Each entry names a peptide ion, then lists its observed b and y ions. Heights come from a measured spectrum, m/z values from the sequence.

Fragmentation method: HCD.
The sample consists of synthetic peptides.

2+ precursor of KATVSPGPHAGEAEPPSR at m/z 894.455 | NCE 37
175.119 (8) <y1>
200.139 (7) <b2>
438.240 (9) <b9(2+)>
456.257 (100) <y4>
487.287 (6) <b5>
525.752 (7) <y10(2+)>
574.278 (8) <y11(2+)>
651.315 (30) <y13(2+)>
656.336 (16) <y6>
694.831 (8) <y14(2+)>
842.400 (22) <y8>
913.437 (24) <y9>
946.510 (6) <b10>
1050.496 (9) <y10>
1147.549 (14) <y11>
1204.571 (23) <y12>
1301.623 (76) <y13>
1332.654 (11) <b14>
1388.655 (24) <y14>

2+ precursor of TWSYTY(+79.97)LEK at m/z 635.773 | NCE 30
147.113 (6) <y1>
276.155 (2) <y2>
288.134 (33) <b2>
375.166 (3) <b3>
389.239 (6) <y3>
632.269 (7) <y4>
733.317 (16) <y5>
896.380 (20) <y6>
983.412 (100) <y7>
1169.491 (2) <y8>

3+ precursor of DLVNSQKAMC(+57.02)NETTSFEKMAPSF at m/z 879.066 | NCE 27
166.086 (18) <y1>
229.118 (37) <b2>
253.118 (10) <y2>
328.187 (17) <b3>
350.171 (100) <y3>
421.208 (8) <y4>
442.230 (3) <b4>
529.262 (3) <b5>
657.320 (7) <b6>
680.344 (8) <y6>
695.808 (20) <b12(2+)>
746.332 (7) <b13(2+)>
809.386 (17) <y7>
856.452 (10) <b8>
956.455 (10) <y8>
987.493 (10) <b9>
1043.487 (17) <y9>
1107.995 (17) <b19(2+)>
1143.514 (40) <b20(2+)>
1154.506 (12) <y20(2+)>
1245.582 (7) <y11>

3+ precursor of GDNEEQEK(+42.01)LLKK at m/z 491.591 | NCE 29
147.113 (37) <y1>
173.056 (33) <b2>
251.192 (1) <y4(2+)>
275.208 (21) <y2>
287.099 (3) <b3>
336.244 (5) <y5(2+)>
388.292 (11) <y3>
400.766 (8) <y6(2+)>
416.141 (2) <b4>
464.795 (24) <y7(2+)>
501.376 (13) <y4>
529.316 (35) <y8(2+)>
593.838 (39) <y9(2+)>
650.859 (100) <y10(2+)>
671.481 (14) <y5>
708.372 (2) <y11(2+)>
800.524 (15) <y6>
928.583 (10) <y7>
1057.625 (12) <y8>

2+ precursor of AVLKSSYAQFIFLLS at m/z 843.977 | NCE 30
171.113 (10) <b2>
219.134 (17) <y2>
284.197 (4) <b3>
332.218 (2) <y3>
410.732 (4) <b8(2+)>
412.292 (3) <b4>
474.761 (44) <b9(2+)>
479.286 (3) <y4>
499.324 (2) <b5>
548.295 (100) <b10(2+)>
586.356 (3) <b6>
604.837 (44) <b11(2+)>
678.372 (11) <b12(2+)>
734.914 (1) <b13(2+)>
749.419 (5) <b7>
820.456 (7) <b8>
948.515 (45) <b9>
1095.583 (49) <b10>
1208.667 (24) <b11>
1355.736 (14) <b12>
1468.820 (3) <b13>

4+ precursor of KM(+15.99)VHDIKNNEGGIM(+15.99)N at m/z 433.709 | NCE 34
133.061 (100) <y1>
256.636 (6) <b4(2+)>
276.138 (3) <b2>
280.096 (9) <y2>
314.150 (8) <b5(2+)>
366.190 (1) <b9(3+)>
370.692 (3) <b6(2+)>
375.206 (7) <b3>
434.739 (2) <b7(2+)>
447.219 (12) <b12(3+)>
491.761 (5) <b8(2+)>
512.265 (9) <b4>
548.782 (4) <b9(2+)>
613.303 (7) <b10(2+)>
627.292 (13) <b5>
641.814 (4) <b11(2+)>
670.325 (55) <b12(2+)>
726.867 (5) <b13(2+)>
740.376 (14) <b6>
982.514 (2) <b8>

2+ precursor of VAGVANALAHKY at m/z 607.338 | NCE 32
171.113 (56) <b2>
182.081 (51) <y1>
228.134 (100) <b3>
310.176 (29) <y2>
327.203 (17) <b4>
398.240 (3) <b5>
408.722 (2) <y7(2+)>
444.240 (20) <y8(2+)>
447.235 (43) <y3>
493.775 (9) <y9(2+)>
518.272 (30) <y4>
522.285 (43) <y10(2+)>
557.804 (45) <y11(2+)>
583.320 (7) <b7>
631.356 (19) <y5>
702.393 (47) <y6>
816.436 (32) <y7>
887.473 (82) <y8>
904.500 (4) <b10>
986.542 (8) <y9>
1043.563 (40) <y10>
1114.600 (14) <y11>

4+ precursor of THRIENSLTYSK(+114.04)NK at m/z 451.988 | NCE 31
147.113 (4) <y1>
239.114 (5) <b2>
261.156 (26) <y2>
280.144 (2) <b7(3+)>
295.666 (2) <y4(2+)>
319.174 (4) <b5(2+)>
351.521 (5) <b9(3+)>
376.196 (20) <b6(2+)>
377.198 (5) <y5(2+)>
395.215 (2) <b3>
419.712 (100) <b7(2+)>
476.254 (31) <b8(2+)>
503.294 (23) <y3>
508.299 (2) <b4>
526.778 (33) <b9(2+)>
527.780 (5) <y8(2+)>
590.326 (51) <y4>
608.309 (3) <b10(2+)>
637.342 (5) <b5>
651.826 (2) <b11(2+)>
751.385 (6) <b6>
753.389 (20) <y5>
838.417 (19) <b7>
854.437 (6) <y6>
951.501 (10) <b8>
1052.548 (4) <b9>

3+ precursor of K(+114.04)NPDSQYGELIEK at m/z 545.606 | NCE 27
147.113 (6) <y1>
276.155 (13) <y2>
285.138 (8) <b4(2+)>
328.654 (9) <b5(2+)>
344.697 (1) <y6(2+)>
357.188 (25) <b2>
389.239 (10) <y3>
392.683 (5) <b6(2+)>
426.229 (14) <y7(2+)>
454.241 (1) <b3>
474.215 (3) <b7(2+)>
502.324 (14) <y4>
567.247 (1) <b9(2+)>
569.268 (19) <b4>
631.366 (8) <y5>
639.814 (20) <y11(2+)>
656.300 (15) <b5>
688.388 (100) <y6>
784.358 (44) <b6>
851.451 (72) <y7>
947.422 (1) <b7>
979.509 (2) <y8>
1004.443 (1) <b8>
1066.542 (4) <y9>
1133.486 (2) <b9>
1181.568 (1) <y10>

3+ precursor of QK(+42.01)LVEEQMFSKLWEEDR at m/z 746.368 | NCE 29
175.119 (31) <y1>
290.146 (16) <y2>
299.171 (33) <b2>
412.255 (8) <b3>
488.248 (8) <y7(2+)>
531.764 (7) <y8(2+)>
548.231 (19) <y4>
734.310 (53) <y5>
799.369 (34) <y12(2+)>
847.394 (51) <y6>
863.891 (87) <y13(2+)>
913.425 (100) <y14(2+)>
969.967 (72) <y15(2+)>
975.489 (17) <y7>
1062.521 (39) <y8>
1209.590 (26) <y9>
1340.630 (7) <y10>

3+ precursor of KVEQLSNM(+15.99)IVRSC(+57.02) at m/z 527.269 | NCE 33
179.048 (58) <y1>
228.171 (6) <b2>
243.140 (2) <b4(2+)>
261.129 (3) <y4(2+)>
266.081 (14) <y2>
299.682 (1) <b5(2+)>
317.671 (1) <y5(2+)>
343.198 (4) <b6(2+)>
357.213 (6) <b3>
400.219 (3) <b7(2+)>
422.182 (36) <y3>
448.210 (2) <y7(2+)>
473.737 (20) <b8(2+)>
485.272 (15) <b4>
521.250 (100) <y4>
598.356 (11) <b5>
634.334 (44) <y5>
657.864 (1) <b11(2+)>
685.388 (4) <b6>
781.370 (7) <y6>
799.431 (13) <b7>
895.412 (3) <y7>
946.466 (4) <b8>
982.444 (1) <y8>